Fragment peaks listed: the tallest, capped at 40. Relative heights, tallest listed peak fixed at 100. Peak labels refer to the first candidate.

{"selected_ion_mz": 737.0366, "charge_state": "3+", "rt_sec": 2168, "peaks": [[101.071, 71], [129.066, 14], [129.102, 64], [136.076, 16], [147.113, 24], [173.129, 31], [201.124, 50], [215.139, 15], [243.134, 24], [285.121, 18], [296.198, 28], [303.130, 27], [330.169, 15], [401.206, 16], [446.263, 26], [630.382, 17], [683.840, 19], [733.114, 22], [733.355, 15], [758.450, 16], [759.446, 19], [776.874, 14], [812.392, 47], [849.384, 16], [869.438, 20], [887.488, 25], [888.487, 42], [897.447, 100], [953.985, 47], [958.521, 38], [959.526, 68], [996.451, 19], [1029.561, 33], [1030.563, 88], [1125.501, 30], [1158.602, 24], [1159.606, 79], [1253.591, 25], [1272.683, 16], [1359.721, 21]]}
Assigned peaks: 101.07 [immonium Q] | 129.10 [y1-H2O] | 147.11 [y1] | 285.12 [b3-H2O] | 303.13 [b3] | 683.84 [y11²⁺] | 776.87 [y13²⁺] | 812.39 [y14²⁺] | 849.38 [y7] | 897.45 [y16²⁺] | 953.99 [y17²⁺] | 996.45 [y8] | 1125.50 [y9] | 1253.59 [y10]
Matches:
- SSQLGIAADIKEFTEEDVEK (prob. 99%)
Mods: none; Precursor error: +3.7 ppm; Explained intensity: 40%; Cleavages seen: 10 of 19; Protein: Glutamate synthase large subunit archaeal subunit 3 (MMP0082, Q6M136); Residues: 197-216; Species: Methanococcus maripaludis; Neutral mass: 2208.088 Da
Probable co-eluting peptide: ISIEAAEQAIDLAK, 2+, precursor 736.41. Ions: 201.12 [b2] | 446.26 [y4] | 630.38 [y6] | 887.49 [y8] | 958.52 [y9] | 1029.56 [y10] | 1158.60 [y11]

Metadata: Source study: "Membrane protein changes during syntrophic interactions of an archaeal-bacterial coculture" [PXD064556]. The study's record names Nitratidesulfovibrio vulgaris str. Hildenborough and Methanococcus maripaludis S2. Conditions of this sample: treatment: monoculture; material: whole cells; medium: CCMA medium, anaerobic, 37 °C; time: stationary phase. Enzyme: trypsin. Instrument = Orbitrap Exploris 480; fragmentation = HCD.